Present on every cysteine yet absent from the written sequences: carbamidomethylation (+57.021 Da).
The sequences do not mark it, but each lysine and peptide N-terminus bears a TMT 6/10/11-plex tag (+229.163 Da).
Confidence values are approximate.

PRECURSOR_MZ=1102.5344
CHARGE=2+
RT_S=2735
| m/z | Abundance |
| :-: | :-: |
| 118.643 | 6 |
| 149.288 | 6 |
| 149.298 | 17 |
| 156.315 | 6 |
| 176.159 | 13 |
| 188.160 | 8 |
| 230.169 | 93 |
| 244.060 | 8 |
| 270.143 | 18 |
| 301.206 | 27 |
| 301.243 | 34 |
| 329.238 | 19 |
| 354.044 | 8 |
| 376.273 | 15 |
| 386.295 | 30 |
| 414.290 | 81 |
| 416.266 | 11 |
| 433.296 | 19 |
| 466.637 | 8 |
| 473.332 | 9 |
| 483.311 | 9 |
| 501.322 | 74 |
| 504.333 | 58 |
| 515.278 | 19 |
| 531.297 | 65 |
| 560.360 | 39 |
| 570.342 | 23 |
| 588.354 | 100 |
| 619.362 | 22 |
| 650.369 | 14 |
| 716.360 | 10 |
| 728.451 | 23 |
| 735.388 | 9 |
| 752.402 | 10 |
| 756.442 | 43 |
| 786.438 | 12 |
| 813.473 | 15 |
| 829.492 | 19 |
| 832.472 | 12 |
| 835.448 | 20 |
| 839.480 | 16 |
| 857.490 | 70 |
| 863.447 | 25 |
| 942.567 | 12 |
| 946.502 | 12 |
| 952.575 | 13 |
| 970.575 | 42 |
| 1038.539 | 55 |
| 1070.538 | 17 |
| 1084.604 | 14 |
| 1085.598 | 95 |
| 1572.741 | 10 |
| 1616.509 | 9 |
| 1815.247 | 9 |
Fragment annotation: 376.273 y1+, 433.296 y2+, 504.333 y3+, 619.362 y4+, 832.472 y6+, 329.238 b1+, 416.266 b2+, 531.297 b3+, 735.388 b5+, 863.447 b6+, 301.243 a1+, 835.448 a6+, 1070.538 precursor-CH4SO++, 230.169 intact tag
Best candidate: VSDFGQM[Oxidation]ASGM[Oxidation]NVDAGK
Confidence in the match: 0.99
Lower-ranked matches: -
Molecular formula: C86[13C]8H152N22[15N]2O32S2
Error: -5.1 ppm
Matched intensity: 29%
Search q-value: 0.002
Organism: Mus musculus
Precursor neutral mass: 2203.054 Da

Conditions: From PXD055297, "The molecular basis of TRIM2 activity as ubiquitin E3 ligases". Organisms in this study: Homo sapiens and Mus musculus. Sample details: method: TMT isobaric labelling, high pH reversed-phase fractionation, nanoLC-MS/MS DDA; fraction: fraction 10. For digestion, trypsin was used. The method of fragmentation was HCD.